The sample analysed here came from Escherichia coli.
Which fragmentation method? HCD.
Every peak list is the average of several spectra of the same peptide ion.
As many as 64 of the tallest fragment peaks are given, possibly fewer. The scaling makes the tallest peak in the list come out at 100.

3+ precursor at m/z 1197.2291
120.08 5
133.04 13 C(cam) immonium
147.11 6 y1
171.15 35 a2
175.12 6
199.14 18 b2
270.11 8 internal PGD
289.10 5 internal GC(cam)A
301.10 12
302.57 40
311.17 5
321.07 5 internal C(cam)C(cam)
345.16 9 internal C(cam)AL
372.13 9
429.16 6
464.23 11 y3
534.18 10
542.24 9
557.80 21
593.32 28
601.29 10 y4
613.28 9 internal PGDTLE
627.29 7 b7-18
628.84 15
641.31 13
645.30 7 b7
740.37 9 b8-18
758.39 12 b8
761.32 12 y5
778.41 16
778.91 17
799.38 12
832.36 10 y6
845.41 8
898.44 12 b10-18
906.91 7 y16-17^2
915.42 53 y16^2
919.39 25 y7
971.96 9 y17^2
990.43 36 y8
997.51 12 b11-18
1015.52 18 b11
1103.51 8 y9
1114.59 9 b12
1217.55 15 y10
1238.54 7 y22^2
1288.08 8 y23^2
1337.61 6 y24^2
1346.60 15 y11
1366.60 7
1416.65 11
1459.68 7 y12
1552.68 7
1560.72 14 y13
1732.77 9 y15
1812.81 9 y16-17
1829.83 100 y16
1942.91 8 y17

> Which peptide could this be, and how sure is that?
VVGTGC(cam)ALSAVVAAC(cam)C(cam)ALPGDTLENIASAC(cam)HWMK (confidence 99%)

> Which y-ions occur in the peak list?
y1, y3, y4, y5, y6, y7, y8, y9, y10, y11, y12, y13, y15, y16, y17, y22, y23 and y24.

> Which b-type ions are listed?
b2, b7, b8, b11 and b12.